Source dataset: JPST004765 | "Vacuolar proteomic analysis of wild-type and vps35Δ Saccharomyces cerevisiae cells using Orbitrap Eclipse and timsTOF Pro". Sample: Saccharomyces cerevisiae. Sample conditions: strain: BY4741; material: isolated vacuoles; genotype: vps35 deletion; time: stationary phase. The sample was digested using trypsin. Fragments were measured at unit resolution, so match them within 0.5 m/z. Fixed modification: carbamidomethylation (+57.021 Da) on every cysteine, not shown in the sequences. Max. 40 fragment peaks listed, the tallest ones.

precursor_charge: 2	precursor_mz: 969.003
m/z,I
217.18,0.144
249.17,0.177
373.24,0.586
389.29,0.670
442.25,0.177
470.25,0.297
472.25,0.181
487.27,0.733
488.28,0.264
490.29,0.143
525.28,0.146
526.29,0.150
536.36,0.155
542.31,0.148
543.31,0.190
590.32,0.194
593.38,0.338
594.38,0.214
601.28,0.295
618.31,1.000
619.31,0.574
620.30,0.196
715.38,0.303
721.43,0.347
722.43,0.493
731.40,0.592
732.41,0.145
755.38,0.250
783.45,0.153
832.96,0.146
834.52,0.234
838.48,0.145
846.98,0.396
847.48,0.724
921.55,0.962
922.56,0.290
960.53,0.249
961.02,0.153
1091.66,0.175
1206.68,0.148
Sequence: MIQNMIDGISLQGFTLR
ID confidence: 99%
Modifications: none; Calculated monoisotopic mass: 1935.9910 Da; Share of listed intensity explained: 62%; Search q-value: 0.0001; Source protein: Putative uncharacterized protein YLR173W (YLR173W, Q06247); Position in protein: 279-295; Precursor neutral mass: 1935.991 Da
Assigned peaks: 618.31: b5, 921.55: y8, 487.27: b4, 389.29: y3, 731.40: b6, 373.24: b3, 846.98: y15++, 721.43: y6, 593.38: y5, 470.25: b4-NH3, 601.28: b5-NH3, 922.56: y8 iso1, 488.28: b4 iso1, 834.52: y7, 590.32: a5, 1091.66: y10, 536.36: y4, 1206.68: y11, 732.41: b6 iso1, 217.18: a2